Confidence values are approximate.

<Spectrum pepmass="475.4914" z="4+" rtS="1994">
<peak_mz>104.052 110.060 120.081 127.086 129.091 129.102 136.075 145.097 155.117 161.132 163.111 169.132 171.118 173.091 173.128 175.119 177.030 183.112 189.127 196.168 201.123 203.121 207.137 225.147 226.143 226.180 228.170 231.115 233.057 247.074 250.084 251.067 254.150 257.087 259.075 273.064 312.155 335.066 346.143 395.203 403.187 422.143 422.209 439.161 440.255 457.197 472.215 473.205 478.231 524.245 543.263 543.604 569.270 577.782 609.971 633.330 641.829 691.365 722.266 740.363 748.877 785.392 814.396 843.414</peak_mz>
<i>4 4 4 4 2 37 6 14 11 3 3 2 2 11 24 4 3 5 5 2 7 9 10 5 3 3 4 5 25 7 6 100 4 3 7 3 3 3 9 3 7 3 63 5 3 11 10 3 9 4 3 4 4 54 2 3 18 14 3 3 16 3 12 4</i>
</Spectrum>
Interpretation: ATVMDVKPVDYREYGR
Confidence in the match: 99%
Competing matches: none close
Chemical formula: C83H131N23O26S; Theoretical neutral mass: 1897.9356 Da; Share of listed intensity explained: 40%; Bond coverage: 11 of 15; Precursor neutral mass: 1897.936 Da; Order not shown by the fragments: P8-D10, Y11-R12, Y14-G15
Assigned peaks: 104.052 = imm(M) | 136.075 = imm(Y) | 145.097 = a2 | 173.091 = b2 | 175.119 = y1 | 254.150 = b3-H2O | 312.155 = internal-PVD | 346.143 = internal-VMD | 395.203 = y3 | 422.209 = y6^2 | 524.245 = y4 | 543.263 = y13^3 | 569.270 = y9-NH3^2 | 577.782 = y9^2 | 609.971 = y15^3 | 641.829 = y10^2 | 691.365 = y11^2 | 740.363 = y12-NH3^2 | 748.877 = y12^2 | 814.396 = y13^2 | 843.414 = y6

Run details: Material from Homo sapiens was analysed. Protease used: trypsin. How were the spectra acquired? On Orbitrap Fusion Lumos, using HCD.